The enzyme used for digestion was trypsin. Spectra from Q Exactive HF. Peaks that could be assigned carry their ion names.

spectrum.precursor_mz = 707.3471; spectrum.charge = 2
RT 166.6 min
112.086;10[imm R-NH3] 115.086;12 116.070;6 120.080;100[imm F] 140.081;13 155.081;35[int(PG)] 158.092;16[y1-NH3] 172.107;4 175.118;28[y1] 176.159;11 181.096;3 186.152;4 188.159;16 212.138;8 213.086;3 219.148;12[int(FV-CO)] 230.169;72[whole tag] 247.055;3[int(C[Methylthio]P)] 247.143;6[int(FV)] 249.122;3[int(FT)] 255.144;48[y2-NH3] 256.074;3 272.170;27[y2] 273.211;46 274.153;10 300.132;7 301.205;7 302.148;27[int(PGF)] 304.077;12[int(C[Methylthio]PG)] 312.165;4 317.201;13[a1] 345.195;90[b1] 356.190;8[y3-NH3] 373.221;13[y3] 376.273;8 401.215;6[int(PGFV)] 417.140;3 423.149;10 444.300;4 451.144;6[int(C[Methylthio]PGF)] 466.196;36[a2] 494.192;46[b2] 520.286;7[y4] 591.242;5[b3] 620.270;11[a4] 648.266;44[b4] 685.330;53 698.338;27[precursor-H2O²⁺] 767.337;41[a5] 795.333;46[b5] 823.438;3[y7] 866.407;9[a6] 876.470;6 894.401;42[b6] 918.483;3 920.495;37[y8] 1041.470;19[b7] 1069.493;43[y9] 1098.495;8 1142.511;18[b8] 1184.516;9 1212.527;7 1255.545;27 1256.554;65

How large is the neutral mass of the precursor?
Computed: 1412.680 Da. Method: (m/z − 1.00728) × 2.

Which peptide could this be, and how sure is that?
[TMT6plex]-DC[Methylthio]PGFVFTPR (strong, 90%)

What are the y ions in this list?
y1, y2, y3, y4, y7, y8 and y9.

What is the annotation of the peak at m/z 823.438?
m/z 823.438 is labelled y7, which refers to the last 7 residues (GFVFTPR), charge 1+.